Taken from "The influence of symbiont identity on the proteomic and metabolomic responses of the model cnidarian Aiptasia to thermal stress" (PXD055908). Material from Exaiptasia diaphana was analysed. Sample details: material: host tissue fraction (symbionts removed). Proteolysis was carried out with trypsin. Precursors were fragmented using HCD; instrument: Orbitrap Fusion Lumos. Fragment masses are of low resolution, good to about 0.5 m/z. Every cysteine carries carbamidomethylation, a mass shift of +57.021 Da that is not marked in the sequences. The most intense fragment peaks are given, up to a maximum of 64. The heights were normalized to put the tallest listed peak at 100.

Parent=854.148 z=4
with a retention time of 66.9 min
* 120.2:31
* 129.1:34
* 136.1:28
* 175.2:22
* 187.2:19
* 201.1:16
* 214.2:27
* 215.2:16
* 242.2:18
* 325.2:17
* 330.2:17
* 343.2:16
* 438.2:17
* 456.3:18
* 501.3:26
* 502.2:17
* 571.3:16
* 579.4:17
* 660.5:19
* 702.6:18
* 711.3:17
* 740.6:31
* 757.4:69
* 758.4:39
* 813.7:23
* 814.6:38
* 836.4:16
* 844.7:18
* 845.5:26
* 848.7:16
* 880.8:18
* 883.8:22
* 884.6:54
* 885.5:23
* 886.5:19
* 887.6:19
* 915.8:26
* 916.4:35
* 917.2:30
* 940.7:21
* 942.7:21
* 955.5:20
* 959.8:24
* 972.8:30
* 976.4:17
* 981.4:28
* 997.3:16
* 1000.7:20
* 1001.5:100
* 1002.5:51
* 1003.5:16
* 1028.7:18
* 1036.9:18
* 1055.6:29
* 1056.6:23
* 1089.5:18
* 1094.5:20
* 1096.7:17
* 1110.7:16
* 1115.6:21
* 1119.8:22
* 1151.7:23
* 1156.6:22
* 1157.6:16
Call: EGSSLDWSHITEQIGM(+15.99)FCYTGLKPEQVER
Match confidence: 99%
Other candidates: none close
Chemical formula: C148H225N39O50S2 | Backbone bonds with an ion: 11 of 28 | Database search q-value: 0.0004 | Protein match: Aspartate aminotransferase, mitochondrial (A0A913X1C6) | Taxon: Exaiptasia diaphana | Precursor neutral mass: 3412.563 Da | Order not shown by the fragments: E1-G2, S3-D6, W7-I10, T11-E12, I14-G15, M16-F17, C18-Y19, G21-K23, P24-E28
Annotation:
mz,ion
757.4,y6
758.4,y6 13C
120.2,immonium F
740.6,y12^2
972.8,y16^2
1055.6,y9
136.1,immonium Y
981.4,b9-H2O or y8-NH3
1056.6,y9 13C
1151.7,y19^2
175.2,y1
1156.6,y10
942.7,y23^3
1094.5,b10-H2O
887.6,y14^2
187.2,b2
660.5,y5 or y11^2
1036.9,y17^2
456.3,b5-H2O
571.3,b6-H2O
1157.6,y10 13C
343.2,b4-H2O